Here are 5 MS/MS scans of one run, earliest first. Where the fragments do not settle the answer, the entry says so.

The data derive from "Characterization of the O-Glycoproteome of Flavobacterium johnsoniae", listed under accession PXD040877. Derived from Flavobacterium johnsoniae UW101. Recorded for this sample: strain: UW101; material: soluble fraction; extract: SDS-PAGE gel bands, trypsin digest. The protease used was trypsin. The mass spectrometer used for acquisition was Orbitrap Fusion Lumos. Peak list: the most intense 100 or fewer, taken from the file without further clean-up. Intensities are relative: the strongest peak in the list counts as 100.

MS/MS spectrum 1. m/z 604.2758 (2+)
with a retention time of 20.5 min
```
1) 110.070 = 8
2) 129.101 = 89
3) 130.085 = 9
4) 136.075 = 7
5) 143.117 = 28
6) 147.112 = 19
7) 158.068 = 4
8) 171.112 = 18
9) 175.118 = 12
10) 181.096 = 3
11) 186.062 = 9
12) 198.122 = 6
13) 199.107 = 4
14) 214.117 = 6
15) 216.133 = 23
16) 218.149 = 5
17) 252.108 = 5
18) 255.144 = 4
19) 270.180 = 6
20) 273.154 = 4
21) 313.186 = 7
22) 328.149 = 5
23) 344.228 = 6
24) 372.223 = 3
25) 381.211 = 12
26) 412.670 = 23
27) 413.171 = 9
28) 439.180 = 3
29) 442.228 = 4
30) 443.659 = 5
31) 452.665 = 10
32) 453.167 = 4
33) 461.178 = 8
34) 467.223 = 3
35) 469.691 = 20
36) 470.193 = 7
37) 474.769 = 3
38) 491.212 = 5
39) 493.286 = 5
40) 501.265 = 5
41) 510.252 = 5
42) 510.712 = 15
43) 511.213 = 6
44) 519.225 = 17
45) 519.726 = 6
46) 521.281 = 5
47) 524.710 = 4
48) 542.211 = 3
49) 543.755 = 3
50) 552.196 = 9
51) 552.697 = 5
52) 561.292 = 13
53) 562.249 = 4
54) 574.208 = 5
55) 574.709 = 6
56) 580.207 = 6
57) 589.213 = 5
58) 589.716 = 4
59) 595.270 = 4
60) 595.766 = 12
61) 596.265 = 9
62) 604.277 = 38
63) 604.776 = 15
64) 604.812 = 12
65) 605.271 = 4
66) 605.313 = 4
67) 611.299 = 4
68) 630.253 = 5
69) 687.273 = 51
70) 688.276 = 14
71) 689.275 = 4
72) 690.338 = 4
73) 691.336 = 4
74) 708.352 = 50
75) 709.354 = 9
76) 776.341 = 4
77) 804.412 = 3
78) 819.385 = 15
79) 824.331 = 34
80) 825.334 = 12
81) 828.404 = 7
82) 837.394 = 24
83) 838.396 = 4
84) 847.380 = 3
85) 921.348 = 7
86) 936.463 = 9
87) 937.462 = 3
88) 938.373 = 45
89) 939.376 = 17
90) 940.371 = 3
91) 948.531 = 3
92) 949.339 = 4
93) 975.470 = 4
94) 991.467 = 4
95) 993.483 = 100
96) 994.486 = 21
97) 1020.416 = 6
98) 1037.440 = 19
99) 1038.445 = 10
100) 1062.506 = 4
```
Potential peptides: {"GIVNHGM[Dioxidation]YER": "very likely"}
Modifications: dioxidation on M7
Intensity explained: 44%
Taxon: Flavobacterium johnsoniae
Fragment assignments:
687.273	y5
938.373	y7
604.277	prec(2+)
824.331	y6
143.117	a2
412.670	y6(2+)
469.691	y7(2+)
1037.440	y8
171.112	b2
939.376	y7 isotope
519.225	y8(2+)
604.776	prec(2+) isotope
510.712	y8-NH3(2+)
688.276	y5 isotope
825.334	y6 isotope
175.118	y1
595.766	prec-NH3(2+)
1038.445	y8 isotope
596.265	prec-NH3(2+) isotope
413.171	y6(2+) isotope
110.070	H immonium
461.178	y7-NH3(2+)
921.348	y7-NH3
470.193	y7(2+) isotope
136.075	Y immonium
270.180	b3
519.726	y8(2+) isotope
1020.416	y8-NH3
511.213	y8-NH3(2+) isotope
493.286	a5
630.253	y4
521.281	b5
689.275	y5 2nd isotope
595.270	prec-H2O(2+)
467.223	y3
940.371	y7 2nd isotope

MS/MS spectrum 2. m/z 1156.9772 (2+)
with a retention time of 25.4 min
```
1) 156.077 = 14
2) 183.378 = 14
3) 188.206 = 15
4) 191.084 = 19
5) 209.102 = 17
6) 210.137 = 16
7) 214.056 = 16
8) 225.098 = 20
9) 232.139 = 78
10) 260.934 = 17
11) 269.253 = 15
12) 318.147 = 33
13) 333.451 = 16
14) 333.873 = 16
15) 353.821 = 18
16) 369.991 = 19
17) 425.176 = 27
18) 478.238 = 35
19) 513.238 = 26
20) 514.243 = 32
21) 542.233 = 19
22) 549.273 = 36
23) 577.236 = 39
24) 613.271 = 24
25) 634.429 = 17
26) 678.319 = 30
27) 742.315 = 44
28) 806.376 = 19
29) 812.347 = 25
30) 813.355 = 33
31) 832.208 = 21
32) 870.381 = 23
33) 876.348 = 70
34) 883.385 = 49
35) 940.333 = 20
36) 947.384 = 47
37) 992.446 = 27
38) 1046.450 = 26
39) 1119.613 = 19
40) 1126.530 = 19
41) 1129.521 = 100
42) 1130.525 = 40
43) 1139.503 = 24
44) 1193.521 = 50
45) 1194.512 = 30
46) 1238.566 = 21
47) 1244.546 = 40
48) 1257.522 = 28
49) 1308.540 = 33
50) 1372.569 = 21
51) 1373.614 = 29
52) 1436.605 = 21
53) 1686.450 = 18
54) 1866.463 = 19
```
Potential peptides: {"M[Oxidation]AVSHAEAGADFVAPSDM[Dioxidation]MDGR": "long shot", "M[Oxidation]AVSHAEAGADFVAPSDMM[Dioxidation]DGR": "long shot"}
Fragment assignments for the first candidate:
232.139	y2
742.315	b7
549.273	b6-CH4SO
478.238	b5-CH4SO
813.355	b8
318.147	b3
514.243	a5
678.319	b14-H2O(2+)
1373.614	b14
1257.522	y11
425.176	internal-SHAE
613.271	b6
1139.503	b12-CH4SO
870.381	b9
1372.569	y12
1238.566	b13-CH4SO
940.333	y8
542.233	b5
191.084	a2
806.376	b9-CH4SO

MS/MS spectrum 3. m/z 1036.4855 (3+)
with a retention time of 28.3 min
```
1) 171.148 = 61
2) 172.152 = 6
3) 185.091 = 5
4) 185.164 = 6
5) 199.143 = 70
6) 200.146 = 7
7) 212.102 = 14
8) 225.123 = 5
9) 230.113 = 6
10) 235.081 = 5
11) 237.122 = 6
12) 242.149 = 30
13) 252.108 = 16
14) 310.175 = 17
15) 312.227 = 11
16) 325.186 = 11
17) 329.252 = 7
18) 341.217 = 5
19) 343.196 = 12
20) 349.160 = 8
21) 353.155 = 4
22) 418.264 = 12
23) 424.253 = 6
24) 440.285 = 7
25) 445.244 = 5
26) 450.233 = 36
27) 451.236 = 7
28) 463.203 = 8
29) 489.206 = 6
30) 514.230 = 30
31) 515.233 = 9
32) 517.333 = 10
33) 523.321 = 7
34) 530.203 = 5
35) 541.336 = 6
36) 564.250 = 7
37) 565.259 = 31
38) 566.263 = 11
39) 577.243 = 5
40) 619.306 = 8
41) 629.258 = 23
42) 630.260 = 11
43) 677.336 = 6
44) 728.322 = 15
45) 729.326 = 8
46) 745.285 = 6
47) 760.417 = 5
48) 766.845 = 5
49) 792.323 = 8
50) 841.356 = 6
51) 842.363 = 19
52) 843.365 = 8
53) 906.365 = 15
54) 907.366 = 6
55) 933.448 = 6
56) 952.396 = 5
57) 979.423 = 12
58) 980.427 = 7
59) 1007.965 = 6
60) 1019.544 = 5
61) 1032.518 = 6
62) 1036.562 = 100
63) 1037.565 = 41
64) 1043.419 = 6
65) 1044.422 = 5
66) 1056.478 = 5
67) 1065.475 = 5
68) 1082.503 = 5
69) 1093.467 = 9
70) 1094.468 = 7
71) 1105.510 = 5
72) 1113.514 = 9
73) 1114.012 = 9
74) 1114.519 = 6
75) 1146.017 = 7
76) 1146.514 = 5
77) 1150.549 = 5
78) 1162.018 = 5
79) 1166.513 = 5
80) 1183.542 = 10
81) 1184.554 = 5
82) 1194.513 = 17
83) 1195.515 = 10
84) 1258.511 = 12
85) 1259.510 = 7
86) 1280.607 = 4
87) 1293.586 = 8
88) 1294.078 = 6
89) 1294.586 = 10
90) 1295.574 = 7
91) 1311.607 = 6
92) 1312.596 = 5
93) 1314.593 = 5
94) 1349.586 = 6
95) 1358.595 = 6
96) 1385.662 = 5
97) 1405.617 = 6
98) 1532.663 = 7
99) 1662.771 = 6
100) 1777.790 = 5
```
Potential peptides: {"VVIQTYNPNHNTIQQVTNHNYN[Deamidated]GM[Oxidation]YK": "near certain"}
Modifications: deamidation on N22 and oxidation on M24
Intensity explained: 55%
Taxon: Flavobacterium johnsoniae
Fragment assignments:
199.143	b2
171.148	a2
450.233	y4-CH4SO
565.259	y5-CH4SO
514.230	y4
629.258	y5
842.363	y7-CH4SO
310.175	y2
1194.513	y10-CH4SO
906.365	y7
728.322	y6-CH4SO
979.423	y8-CH4SO
1258.511	y10
343.196	internal-IQT
312.227	b3
325.186	internal-IQT-H2O
566.263	y5-CH4SO isotope
630.260	y5 isotope
1195.515	y10-CH4SO isotope
1294.586	y11-CH4SO isotope
1093.467	y9-CH4SO
515.233	y4 isotope
843.365	y7-CH4SO isotope
349.160	internal-PNH
463.203	internal-NPNH
792.323	y6
1293.586	y11-CH4SO
729.326	y6-CH4SO isotope
451.236	y4-CH4SO isotope
523.321	b5-H2O
200.146	b2 isotope
980.427	y8-CH4SO isotope
1259.510	y10 isotope
440.285	b4
1094.468	y9-CH4SO isotope
564.250	internal-PNHNT
907.366	y7 isotope
541.336	b5
172.152	a2 isotope
677.336	internal-PNHNTI
489.206	internal-YNPN
1043.419	y8
1662.771	y14-CH4SO
1044.422	y8 isotope
341.217	internal-VIQ
353.155	internal-HNT

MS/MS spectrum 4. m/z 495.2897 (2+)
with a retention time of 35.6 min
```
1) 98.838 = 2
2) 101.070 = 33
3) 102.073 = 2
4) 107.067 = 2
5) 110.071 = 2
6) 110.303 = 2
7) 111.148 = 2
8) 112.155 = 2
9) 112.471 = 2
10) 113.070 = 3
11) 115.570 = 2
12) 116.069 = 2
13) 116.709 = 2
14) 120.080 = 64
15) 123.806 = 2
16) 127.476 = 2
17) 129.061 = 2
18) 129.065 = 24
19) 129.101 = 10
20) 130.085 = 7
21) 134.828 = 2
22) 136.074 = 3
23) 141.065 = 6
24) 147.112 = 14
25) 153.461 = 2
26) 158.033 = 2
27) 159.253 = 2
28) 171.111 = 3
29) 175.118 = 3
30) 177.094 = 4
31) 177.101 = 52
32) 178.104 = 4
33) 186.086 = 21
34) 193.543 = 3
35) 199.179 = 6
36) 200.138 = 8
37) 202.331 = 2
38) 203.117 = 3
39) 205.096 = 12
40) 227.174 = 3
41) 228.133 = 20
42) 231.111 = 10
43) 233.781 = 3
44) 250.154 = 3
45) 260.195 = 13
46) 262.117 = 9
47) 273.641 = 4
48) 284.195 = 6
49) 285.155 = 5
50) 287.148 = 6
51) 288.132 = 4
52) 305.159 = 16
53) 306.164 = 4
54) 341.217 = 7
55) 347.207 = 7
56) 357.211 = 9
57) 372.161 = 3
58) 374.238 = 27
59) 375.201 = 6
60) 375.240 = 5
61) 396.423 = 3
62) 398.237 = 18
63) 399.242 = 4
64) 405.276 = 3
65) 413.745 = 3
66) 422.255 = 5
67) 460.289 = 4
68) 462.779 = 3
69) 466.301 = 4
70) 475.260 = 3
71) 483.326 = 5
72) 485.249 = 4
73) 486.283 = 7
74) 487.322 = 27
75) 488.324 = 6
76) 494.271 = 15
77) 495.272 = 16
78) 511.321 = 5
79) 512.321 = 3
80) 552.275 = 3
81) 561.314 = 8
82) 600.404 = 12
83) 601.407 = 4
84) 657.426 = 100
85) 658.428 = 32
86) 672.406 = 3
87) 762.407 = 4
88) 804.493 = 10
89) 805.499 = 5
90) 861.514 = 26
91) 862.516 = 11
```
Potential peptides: {"GAGFGLINIK": "near certain"}
Modifications: none
Intensity explained: 75%
Taxon: Flavobacterium johnsoniae
Fragment assignments:
657.426	y6
120.080	F immonium
177.101	internal-GF-CO
101.070	a2
658.428	y6 isotope
487.322	y4
374.238	y3
861.514	y8
129.065	b2
186.086	b3
228.133	internal-IN
398.237	internal-GLIN
147.112	y1
260.195	y2
600.404	y5
205.096	internal-GF
862.516	y8 isotope
129.101	y1-H2O
804.493	y7
357.211	y3-NH3
262.117	internal-GFG
200.138	internal-IN-CO
341.217	internal-LIN
486.283	prec-H2O(2+)
130.085	y1-NH3
375.201	internal-GFGL
284.195	internal-GLI
488.324	y4 isotope
199.179	internal-LI-CO
805.499	y7 isotope
375.240	y3 isotope
601.407	y5 isotope
485.249	b6-H2O
178.104	internal-GF-CO isotope
399.242	internal-GLIN isotope
171.111	internal-GL
372.161	b5-H2O
227.174	internal-LI
102.073	a2 isotope

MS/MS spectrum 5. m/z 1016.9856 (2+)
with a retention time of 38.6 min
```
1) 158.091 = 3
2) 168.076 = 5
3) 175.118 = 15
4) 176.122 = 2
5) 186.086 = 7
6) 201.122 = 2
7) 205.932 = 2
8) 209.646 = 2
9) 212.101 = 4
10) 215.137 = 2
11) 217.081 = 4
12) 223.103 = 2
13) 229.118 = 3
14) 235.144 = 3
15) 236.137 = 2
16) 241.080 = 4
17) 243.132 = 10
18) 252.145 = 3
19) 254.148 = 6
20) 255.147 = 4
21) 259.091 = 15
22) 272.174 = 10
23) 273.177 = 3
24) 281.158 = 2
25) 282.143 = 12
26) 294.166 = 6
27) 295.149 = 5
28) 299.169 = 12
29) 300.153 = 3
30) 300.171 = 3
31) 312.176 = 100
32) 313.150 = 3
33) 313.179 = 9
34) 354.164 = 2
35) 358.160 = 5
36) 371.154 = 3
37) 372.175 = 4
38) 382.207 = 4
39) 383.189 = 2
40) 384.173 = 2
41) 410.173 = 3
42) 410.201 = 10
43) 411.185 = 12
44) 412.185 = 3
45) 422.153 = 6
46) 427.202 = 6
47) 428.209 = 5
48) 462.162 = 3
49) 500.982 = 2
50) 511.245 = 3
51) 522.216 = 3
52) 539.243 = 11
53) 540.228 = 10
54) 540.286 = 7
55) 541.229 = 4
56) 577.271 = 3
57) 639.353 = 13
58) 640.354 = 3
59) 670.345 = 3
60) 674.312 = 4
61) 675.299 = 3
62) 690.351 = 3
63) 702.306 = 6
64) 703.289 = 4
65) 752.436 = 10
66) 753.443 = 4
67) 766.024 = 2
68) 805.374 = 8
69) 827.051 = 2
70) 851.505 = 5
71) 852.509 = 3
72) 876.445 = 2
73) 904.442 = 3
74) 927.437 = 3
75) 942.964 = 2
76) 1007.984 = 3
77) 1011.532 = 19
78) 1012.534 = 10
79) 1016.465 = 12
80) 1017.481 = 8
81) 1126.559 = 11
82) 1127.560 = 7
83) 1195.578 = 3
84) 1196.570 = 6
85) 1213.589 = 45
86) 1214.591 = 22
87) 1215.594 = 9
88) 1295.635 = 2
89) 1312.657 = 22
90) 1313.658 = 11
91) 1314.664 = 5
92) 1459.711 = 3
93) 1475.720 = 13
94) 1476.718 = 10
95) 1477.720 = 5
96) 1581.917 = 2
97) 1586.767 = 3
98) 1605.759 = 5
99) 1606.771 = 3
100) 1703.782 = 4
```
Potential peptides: {"QGLEEYVSDC[Carbamidomethyl]VIVLDHR at M+1": "near certain"}
Modifications: carbamidomethylation on C10
Intensity explained: 79%
Taxon: Flavobacterium johnsoniae
Fragment assignments:
312.176	y2
1213.589	y10
1312.657	y11
1214.591	y10 isotope
1011.532	y8
175.118	y1
259.091	internal-EE
639.353	y5
1475.720	y12
282.143	b3-NH3
411.185	b4-NH3
299.169	b3
1313.658	y11 isotope
1126.559	y9
539.243	b5-H2O
540.228	b5-NH3
243.132	internal-LE
1476.718	y12 isotope
1012.534	y8 isotope
752.436	y6
410.201	b4-H2O
313.179	y2 isotope
1215.594	y10 2nd isotope
540.286	y4
186.086	b2
1127.560	y9 isotope
427.202	y3
294.166	y2-H2O
422.153	internal-EEY
702.306	b6-H2O
1196.570	y10-NH3
1477.720	y12 2nd isotope
851.505	y7
1314.664	y11 2nd isotope
295.149	y2-NH3
1605.759	b14
168.076	b2-H2O
541.229	b5-NH3 isotope
703.289	b6-NH3
241.080	internal-EE-H2O
372.175	internal-LEE
1703.782	b15-NH3
753.443	y6 isotope
412.185	b4-NH3 isotope
640.354	y5 isotope
462.162	internal-VSDC[Carbamidomethyl]
410.173	y3-NH3
1606.771	b14 isotope
229.118	internal-LD
158.091	a2
852.509	y7 isotope
300.171	b3 isotope
300.153	internal-GLE
1195.578	y10-H2O
176.122	y1 isotope
354.164	internal-LEE-H2O
1295.635	y11-NH3
215.137	internal-LE-CO
281.158	b3-H2O
201.122	internal-LD-CO